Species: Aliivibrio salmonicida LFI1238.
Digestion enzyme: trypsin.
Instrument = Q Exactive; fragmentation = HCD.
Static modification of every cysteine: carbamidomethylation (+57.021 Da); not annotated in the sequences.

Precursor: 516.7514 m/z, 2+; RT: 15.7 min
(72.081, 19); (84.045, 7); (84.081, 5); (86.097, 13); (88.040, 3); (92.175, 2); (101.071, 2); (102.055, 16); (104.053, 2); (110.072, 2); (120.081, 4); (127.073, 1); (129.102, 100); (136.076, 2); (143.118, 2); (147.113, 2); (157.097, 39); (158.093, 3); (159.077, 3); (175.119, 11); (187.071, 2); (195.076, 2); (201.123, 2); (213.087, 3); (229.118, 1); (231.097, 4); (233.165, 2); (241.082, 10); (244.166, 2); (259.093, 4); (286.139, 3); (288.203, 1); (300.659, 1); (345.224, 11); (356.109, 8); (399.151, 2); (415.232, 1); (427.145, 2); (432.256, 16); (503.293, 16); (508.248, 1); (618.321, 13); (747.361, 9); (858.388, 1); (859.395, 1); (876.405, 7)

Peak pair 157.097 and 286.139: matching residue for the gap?
Peak-to-peak difference 129.042; matches glutamate (E), residue mass 129.043.

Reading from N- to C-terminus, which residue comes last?
Arginine, symbol R.

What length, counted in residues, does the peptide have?
The peptide is 10 residues long.

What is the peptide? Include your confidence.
{"GVEEDASGLR": "confident, 99%"}

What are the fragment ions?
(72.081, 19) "immonium V"; (84.045, 7) "immonium E-H2O"; (84.081, 5) "?"; (86.097, 13) "immonium L/I"; (88.040, 3) "immonium D"; (92.175, 2) "?"; (101.071, 2) "?"; (102.055, 16) "immonium E"; (104.053, 2) "?"; (110.072, 2) "?"; (120.081, 4) "?"; (127.073, 1) "?"; (129.102, 100) "a2"; (136.076, 2) "?"; (143.118, 2) "?"; (147.113, 2) "?"; (157.097, 39) "b2"; (158.093, 3) "y1-NH3"; (159.077, 3) "internal AS"; (175.119, 11) "y1"; (187.071, 2) "internal DA"; (195.076, 2) "?"; (201.123, 2) "internal VE-CO"; (213.087, 3) "?"; (229.118, 1) "internal VE"; (231.097, 4) "internal EE-CO"; (233.165, 2) "?"; (241.082, 10) "internal EE-H2O"; (244.166, 2) "?"; (259.093, 4) "internal EE"; (286.139, 3) "b3"; (288.203, 1) "y2"; (300.659, 1) "y6-H2O^2"; (345.224, 11) "y3"; (356.109, 8) "?"; (399.151, 2) "?"; (415.232, 1) "y4-NH3"; (427.145, 2) "?"; (432.256, 16) "y4"; (503.293, 16) "y5"; (508.248, 1) "?"; (618.321, 13) "y6"; (747.361, 9) "y7"; (858.388, 1) "b9"; (859.395, 1) "?"; (876.405, 7) "y8"